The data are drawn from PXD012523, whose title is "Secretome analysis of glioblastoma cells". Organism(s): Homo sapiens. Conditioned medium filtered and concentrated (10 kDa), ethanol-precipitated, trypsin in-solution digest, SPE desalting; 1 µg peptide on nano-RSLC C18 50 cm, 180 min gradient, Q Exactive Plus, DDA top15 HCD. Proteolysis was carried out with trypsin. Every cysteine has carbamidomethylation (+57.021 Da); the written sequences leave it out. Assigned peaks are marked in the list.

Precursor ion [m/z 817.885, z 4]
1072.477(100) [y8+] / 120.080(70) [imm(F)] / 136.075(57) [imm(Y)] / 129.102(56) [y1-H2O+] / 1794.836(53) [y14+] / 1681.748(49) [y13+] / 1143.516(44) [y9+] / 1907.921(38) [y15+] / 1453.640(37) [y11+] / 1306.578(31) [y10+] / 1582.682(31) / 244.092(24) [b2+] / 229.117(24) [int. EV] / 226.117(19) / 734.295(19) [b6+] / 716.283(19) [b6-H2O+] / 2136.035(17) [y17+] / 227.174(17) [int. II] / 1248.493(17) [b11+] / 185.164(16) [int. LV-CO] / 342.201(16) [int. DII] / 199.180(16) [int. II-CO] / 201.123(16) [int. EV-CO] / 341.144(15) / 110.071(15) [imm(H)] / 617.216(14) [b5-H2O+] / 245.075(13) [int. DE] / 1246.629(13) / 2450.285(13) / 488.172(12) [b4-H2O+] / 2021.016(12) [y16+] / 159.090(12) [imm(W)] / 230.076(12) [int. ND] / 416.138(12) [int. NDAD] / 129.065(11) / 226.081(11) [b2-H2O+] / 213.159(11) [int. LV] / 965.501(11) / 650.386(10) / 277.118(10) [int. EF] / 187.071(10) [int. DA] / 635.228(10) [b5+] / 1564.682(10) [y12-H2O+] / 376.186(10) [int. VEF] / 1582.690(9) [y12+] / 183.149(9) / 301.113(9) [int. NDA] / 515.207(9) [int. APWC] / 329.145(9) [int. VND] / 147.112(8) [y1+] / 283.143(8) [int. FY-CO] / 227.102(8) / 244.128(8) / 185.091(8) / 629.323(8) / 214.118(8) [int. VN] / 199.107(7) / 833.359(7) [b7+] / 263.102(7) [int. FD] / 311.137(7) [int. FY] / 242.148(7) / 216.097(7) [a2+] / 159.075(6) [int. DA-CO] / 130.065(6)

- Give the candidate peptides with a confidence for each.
  ENFDEVVNDADIILVEFYAPWCGHCKK (almost certain, 99%)

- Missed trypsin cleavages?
  1 in total, after K26.

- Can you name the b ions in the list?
  b2, b5, b6, b7 and b11.

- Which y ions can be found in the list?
  y1, y8, y9, y10, y11, y12, y13, y14, y15, y16 and y17.